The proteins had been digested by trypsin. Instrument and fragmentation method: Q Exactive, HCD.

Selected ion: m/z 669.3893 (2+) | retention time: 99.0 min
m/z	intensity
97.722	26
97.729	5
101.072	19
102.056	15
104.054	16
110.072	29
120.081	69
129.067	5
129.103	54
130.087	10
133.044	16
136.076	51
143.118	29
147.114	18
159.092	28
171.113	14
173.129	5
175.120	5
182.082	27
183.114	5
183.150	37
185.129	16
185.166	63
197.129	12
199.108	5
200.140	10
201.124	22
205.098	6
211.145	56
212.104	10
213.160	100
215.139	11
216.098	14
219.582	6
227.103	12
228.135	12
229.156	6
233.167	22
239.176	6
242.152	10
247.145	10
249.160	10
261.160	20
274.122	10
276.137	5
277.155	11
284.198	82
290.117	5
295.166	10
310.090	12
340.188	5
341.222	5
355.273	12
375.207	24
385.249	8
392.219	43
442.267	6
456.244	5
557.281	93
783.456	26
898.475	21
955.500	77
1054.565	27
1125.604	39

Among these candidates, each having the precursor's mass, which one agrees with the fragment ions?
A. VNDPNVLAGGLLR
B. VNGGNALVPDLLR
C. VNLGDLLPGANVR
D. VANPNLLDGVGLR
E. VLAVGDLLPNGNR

It is E, VLAVGDLLPNGNR.

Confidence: fairly confident, 90%
Marked peaks:
y_1	175.120
y_5	557.281
y_7	783.456
y_8	898.475
y_9	955.500
y_10	1054.565
y_11	1125.604
b_2	213.160
b_3	284.198
a_2	185.166
AVG internal	228.135
LAVG internal	341.222